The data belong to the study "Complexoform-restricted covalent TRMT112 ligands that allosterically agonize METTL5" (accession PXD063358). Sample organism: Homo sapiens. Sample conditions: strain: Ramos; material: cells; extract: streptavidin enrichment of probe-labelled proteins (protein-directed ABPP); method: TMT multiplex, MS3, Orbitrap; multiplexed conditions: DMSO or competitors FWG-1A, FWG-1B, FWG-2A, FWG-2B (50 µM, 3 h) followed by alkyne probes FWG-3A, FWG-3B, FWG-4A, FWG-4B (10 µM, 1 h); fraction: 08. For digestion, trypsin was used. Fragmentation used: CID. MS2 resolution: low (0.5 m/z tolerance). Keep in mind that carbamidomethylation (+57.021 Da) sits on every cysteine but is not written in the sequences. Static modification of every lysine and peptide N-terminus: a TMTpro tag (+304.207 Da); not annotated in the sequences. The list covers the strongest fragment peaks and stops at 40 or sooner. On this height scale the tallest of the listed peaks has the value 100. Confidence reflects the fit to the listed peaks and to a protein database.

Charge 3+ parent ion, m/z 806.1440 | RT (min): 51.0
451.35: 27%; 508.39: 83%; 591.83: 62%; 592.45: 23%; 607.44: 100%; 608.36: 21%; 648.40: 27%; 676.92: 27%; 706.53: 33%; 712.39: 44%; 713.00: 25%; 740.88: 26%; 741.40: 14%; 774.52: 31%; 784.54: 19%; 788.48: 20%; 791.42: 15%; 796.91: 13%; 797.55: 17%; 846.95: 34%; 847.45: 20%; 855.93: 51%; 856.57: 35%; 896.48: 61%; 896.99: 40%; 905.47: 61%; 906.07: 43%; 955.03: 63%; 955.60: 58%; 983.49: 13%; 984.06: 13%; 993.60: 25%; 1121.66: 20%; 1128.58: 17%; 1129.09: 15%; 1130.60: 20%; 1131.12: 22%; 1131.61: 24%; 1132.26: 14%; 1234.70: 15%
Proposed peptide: KAASTDLGAGETVVGK
Confidence in the match: very high, 99%
Modifications: only the fixed ones
Formula: C87[13C]21H185N21[15N]6O33
Calculated monoisotopic mass: 2415.4155 Da
Error: -2.2 ppm
Bond coverage: 9 of 15
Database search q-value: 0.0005
Organism: Homo sapiens
Observed mass: 2415.410 Da
Residues the ladder does not order: K1-D6, E11-T12
What each peak is:
607.44 y3
508.39 y2
955.03 b14(2+)
591.83 b6(2+)
905.47 b13(2+)
855.93 b12(2+)
712.39 b9(2+)
846.95 b12-H2O(2+)
706.53 y4
676.92 b8(2+)
451.35 y1
648.40 b7(2+)
740.88 b10(2+)
993.60 y7
608.36 y3 13C
1121.66 y9
1234.70 y10
984.06 b15(2+)